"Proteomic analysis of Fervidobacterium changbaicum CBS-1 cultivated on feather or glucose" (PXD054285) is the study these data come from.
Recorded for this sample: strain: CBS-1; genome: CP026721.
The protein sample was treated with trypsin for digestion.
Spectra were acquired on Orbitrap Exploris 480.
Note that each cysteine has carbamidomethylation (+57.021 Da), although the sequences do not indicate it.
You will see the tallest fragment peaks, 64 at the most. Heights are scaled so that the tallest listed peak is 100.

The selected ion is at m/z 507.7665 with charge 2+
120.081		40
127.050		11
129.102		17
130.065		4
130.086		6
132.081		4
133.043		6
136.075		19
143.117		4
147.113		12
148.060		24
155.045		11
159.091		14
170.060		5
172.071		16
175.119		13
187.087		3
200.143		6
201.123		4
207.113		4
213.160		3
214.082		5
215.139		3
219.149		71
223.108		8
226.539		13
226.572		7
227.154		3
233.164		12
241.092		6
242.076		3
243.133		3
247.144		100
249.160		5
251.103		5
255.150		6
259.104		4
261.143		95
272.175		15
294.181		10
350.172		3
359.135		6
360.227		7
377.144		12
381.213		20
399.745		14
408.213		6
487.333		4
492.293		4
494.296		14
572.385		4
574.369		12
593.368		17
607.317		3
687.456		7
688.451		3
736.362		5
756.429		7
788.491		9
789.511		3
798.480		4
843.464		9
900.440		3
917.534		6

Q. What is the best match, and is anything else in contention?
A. GNSYVISFK - 0.99

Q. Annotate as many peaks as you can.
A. 120.08 [imm F], 129.10 [y1-H2O], 130.09 [y1-NH3], 136.08 [imm Y], 147.11 [y1], 155.05 [b2-NH3], 172.07 [b2], 241.09 [b3-H2O], 242.08 [b3-NH3], 259.10 [b3], 294.18 [y2], 350.17 [internal SYV], 381.21 [y3], 494.30 [y4], 593.37 [y5], 756.43 [y6], 843.46 [y7]

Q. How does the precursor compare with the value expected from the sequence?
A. By calculation the m/z is 507.7664, which means an error of +0.2 ppm.

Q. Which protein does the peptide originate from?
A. Carbohydrate-binding protein CenC (CBS1_00520, A0ABX5QPM5), residues 296 to 304.

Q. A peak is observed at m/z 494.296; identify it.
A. The ion observed at m/z 494.296 is y4. It represents the last 4 residues (ISFK), charge 1+.

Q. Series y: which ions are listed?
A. y1, y2, y3, y4, y5, y6 and y7.